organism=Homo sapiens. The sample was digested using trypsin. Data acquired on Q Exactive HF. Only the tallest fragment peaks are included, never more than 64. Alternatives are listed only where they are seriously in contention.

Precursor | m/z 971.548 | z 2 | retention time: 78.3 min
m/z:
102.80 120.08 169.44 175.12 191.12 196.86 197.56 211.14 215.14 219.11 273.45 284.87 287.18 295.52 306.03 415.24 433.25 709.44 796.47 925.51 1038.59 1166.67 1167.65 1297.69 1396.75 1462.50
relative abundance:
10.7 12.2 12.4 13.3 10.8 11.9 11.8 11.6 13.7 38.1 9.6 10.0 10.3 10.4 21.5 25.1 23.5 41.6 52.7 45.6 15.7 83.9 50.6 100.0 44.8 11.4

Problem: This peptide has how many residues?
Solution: It has 18 residues.

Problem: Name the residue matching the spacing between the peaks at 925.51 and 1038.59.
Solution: It works out to 113.08, which fits leucine or isoleucine (L/I) (residue mass 113.08).

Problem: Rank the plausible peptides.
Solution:
1. FALTLVMGALESPNPLLR [99%]

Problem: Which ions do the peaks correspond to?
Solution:
120.08 Imm-F
175.12 y1
191.12 a2
211.14 PL internal
215.14 LT internal
219.11 b2
415.24 b4-H2O
433.25 b4
709.44 y6
796.47 y7
925.51 y8
1038.59 y9
1166.67 y11
1297.69 y12
1396.75 y13

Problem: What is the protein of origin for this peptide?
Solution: HEAT repeat-containing protein 5A (HEATR5A, Q86XA9), residues 850 to 867.

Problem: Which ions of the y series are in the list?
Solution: y1, y6, y7, y8, y9, y11, y12 and y13.

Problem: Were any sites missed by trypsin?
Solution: None.

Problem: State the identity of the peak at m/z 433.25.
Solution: For m/z 433.25, the assignment is b4: the first 4 residues (FALT), charge 1+.